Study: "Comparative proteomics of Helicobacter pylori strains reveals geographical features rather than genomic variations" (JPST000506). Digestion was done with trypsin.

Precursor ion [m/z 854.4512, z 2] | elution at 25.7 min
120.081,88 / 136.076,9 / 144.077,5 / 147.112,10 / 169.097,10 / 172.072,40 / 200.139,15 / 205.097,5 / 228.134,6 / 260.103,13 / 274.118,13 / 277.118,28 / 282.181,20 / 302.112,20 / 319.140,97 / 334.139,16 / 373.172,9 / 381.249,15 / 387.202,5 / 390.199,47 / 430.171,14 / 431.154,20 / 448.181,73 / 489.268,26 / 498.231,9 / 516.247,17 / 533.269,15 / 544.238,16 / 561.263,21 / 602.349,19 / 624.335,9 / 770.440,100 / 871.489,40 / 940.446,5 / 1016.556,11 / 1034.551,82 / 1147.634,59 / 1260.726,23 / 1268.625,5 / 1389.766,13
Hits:
  NGFEIIYTPALVNEK | 0.99
PTMs: none
Formula: C79H122N18O24
Monoisotopic mass: 1706.8879 Da
Matched intensity: 91%
Bond coverage: 11 of 14
From protein: Serine--tRNA ligase (serS, P56458)
Residues whose order the peaks leave open: N1-G2, P9-A10, N13-E14
Identified fragments:
120.081,imm F
136.076,imm Y
144.077,a(2)
147.112,y(1)
169.097,int PA
172.072,b(2)
205.097,int GF
277.118,int FE
282.181,int PAL
302.112,b(3)-NH3
319.140,b(3)
334.139,int GFE
373.172,y(3)-NH3
381.249,int PALV
390.199,y(3)
430.171,b(4)-H2O
431.154,b(4)-NH3
448.181,b(4)
489.268,y(4)
533.269,a(5)
544.238,b(5)-NH3
561.263,b(5)
602.349,y(5)
624.335,int PALVNE
770.440,y(7)
871.489,y(8)
1034.551,y(9)
1147.634,y(10)
1260.726,y(11)
1389.766,y(12)